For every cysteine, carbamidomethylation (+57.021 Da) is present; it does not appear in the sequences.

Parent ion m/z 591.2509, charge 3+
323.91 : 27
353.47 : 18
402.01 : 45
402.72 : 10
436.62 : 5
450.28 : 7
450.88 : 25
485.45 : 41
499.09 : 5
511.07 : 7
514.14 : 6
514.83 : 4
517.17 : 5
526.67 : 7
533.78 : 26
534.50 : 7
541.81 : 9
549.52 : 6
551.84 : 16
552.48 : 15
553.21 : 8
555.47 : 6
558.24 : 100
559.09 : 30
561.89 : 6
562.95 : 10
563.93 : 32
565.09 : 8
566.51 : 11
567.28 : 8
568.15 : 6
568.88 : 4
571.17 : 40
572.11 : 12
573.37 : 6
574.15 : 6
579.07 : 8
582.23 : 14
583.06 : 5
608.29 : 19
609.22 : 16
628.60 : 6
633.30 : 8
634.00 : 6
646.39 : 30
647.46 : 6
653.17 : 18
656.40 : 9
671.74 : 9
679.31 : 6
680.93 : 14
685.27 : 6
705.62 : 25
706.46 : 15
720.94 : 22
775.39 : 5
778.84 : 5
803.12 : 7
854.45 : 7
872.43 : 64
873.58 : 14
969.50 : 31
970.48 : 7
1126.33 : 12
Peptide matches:
- SCS[+79.9663]PPPPPPEPTSEGR: more likely than not
- S[+79.9663]CSPPPPPPEPTSEGR: less likely
These differ only in where the modification sits.
Protein: Breast carcinoma-amplified sequence 1 homolog (Bcas1, Q80YN3) | Protein positions: 388-403 | Species: Mus musculus | Measured neutral mass: 1770.731 Da
Assigned peaks for the first candidate: [(323.91, "y6 2+"), (402.01, "b8-H3PO4 2+"), (450.28, "b9-H3PO4 2+"), (450.88, "b8 2+"), (485.45, "y9 2+"), (514.83, "b10-H3PO4 2+"), (533.78, "y10 2+"), (558.24, "parent-H3PO4 3+"), (563.93, "b10 2+"), (573.37, "y11-H2O 2+"), (582.23, "y11 2+"), (608.29, "b6-H3PO4"), (646.39, "y6"), (647.46, "y6 isotope"), (679.31, "y13 2+"), (775.39, "y7"), (854.45, "y8-H2O"), (872.43, "y8"), (873.58, "y8 isotope"), (969.50, "y9"), (970.48, "y9 isotope"), (1126.33, "b10")]

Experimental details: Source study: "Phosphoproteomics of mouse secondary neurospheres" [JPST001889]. The biological source of the sample is Mus musculus. Proteins extracted from secondary neurospheres, digested, phosphopeptides enriched by HAMMOC (hydroxy acid-modified metal oxide chromatography), label-free nanoLC-MS/MS on LTQ Orbitrap, Mascot search, phosphopeptide peak areas clustered. Proteolytic enzyme: trypsin. Spectra were acquired on LTQ Orbitrap. Fragments were measured at unit resolution, so match them within 0.5 m/z.